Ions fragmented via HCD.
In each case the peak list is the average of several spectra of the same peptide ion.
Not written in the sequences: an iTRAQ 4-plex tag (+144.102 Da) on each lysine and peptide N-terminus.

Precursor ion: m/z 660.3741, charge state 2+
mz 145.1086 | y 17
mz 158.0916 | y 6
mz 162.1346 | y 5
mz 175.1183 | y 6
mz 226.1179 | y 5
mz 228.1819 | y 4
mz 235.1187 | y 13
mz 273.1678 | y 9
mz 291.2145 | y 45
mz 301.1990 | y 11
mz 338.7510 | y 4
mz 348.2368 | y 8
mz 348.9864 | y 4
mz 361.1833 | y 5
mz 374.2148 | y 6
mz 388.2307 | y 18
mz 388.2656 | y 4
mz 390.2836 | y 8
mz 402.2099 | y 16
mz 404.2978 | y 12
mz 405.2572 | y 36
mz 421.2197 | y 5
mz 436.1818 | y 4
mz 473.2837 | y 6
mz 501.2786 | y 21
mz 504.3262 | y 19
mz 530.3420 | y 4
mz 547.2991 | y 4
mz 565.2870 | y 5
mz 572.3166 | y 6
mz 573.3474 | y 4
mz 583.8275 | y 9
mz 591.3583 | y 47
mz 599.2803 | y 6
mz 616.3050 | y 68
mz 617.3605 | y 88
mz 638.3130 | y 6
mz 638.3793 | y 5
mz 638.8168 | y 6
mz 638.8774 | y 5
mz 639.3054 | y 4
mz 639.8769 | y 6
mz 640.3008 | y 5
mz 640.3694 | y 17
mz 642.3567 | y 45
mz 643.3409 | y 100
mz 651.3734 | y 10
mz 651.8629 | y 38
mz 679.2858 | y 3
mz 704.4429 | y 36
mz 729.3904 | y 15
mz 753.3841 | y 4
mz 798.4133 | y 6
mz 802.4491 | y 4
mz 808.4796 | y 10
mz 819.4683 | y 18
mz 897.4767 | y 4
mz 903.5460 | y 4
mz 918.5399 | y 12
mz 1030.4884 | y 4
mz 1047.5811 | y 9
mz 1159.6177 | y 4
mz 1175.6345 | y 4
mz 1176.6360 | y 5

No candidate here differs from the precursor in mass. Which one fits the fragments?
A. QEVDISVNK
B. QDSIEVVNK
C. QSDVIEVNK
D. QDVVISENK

Option A. b and y ions matched: 13 for A, 5 for B, 5 for C and 4 for D.

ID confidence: high
What each peak is:
* 291.21 = y1
* 405.26 = y2
* 504.33 = y3
* 591.36 = y4
* 704.44 = y5
* 819.47 = y6
* 918.54 = y7
* 1047.58 = y8
* 273.17 = b1
* 402.21 = b2
* 501.28 = b3
* 616.31 = b4
* 729.39 = b5
* 388.23 = y2-NH3
* 573.35 = y4-H2O
* 802.45 = y6-NH3
* 599.28 = b4-NH3
* 798.41 = b6-H2O
* 897.48 = b7-H2O
* 374.21 = a2
* 473.28 = a3
* 651.37 = precursor-H2O(2+)
* 651.86 = precursor-NH3(2+)
* 145.11 = cleaved tag